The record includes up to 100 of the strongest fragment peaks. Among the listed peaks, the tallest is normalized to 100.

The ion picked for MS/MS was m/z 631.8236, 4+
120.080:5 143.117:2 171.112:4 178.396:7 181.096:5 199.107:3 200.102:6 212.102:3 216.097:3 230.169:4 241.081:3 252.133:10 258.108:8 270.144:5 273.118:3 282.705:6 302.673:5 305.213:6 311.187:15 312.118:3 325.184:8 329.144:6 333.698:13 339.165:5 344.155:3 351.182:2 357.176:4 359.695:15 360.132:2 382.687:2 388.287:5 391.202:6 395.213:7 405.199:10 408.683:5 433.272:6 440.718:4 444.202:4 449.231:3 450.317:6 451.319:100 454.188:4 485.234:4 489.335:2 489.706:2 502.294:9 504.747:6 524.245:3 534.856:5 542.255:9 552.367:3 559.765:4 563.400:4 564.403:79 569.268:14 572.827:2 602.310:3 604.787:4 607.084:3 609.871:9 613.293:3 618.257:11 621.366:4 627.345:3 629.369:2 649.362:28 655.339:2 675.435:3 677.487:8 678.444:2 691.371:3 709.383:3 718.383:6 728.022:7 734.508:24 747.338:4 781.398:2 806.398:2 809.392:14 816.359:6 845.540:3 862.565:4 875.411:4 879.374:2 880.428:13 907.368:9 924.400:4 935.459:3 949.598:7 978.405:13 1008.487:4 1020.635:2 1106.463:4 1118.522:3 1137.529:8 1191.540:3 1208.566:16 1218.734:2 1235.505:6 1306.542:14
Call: [TMTpro]-QS[Phospho]FC[Carbamidomethyl]AQEAPTASQGLLK[TMTpro]
Confidence: 99%
Molecular formula: C94[13C]14H177N24[15N]4O36PS; Calculated mass: 2523.2690 Da; Source protein: TBC1 domain family member 9B (TBC1D9B, Q66K14); Species: Homo sapiens
Peaks accounted for: 451.319: y1 | 564.403: y2 | 649.362: b3-H3PO4 | 734.508: y4 | 1208.566: b8-H3PO4 | 1306.542: b8 | 809.392: b4-H3PO4 | 880.428: b5-H3PO4 | 978.405: b5 | 252.133: internal APT-H2O | 609.871: y9++ | 907.368: b4 | 542.255: internal PTASQG | 502.294: b2-H3PO4 | 258.108: internal QE | 677.487: y3 | 1137.529: b7-H3PO4 | 949.598: y6 | 1235.505: b7 | 329.144: internal AQE | 305.213: whole tag | 200.102: internal AQ | 433.272: b1 | 282.705: y2++ | 270.144: internal APT | 120.080: immonium F | 181.096: internal PT-H2O | 171.112: internal GL | 1106.463: b6 | 1008.487: b6-H3PO4 | 485.234: internal PTASQ | 357.176: internal PTAS | 862.565: y5 | 747.338: b3 | 199.107: internal PT | 273.118: internal SQG | 845.540: y5-NH3 | 216.097: internal SQ | 344.155: internal ASQG | 143.117: internal GL-CO | 1218.734: y9 | 1020.635: y7 | 879.374: a4 | 360.132: internal C[Carbamidomethyl]AQ

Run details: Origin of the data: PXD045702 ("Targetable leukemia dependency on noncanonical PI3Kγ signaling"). In terms of species, the sample is from Homo sapiens. The sample: extract: phosphopeptide enrichment (Fe-NTA). Digested with trypsin. These are HCD spectra acquired on Orbitrap Fusion Lumos.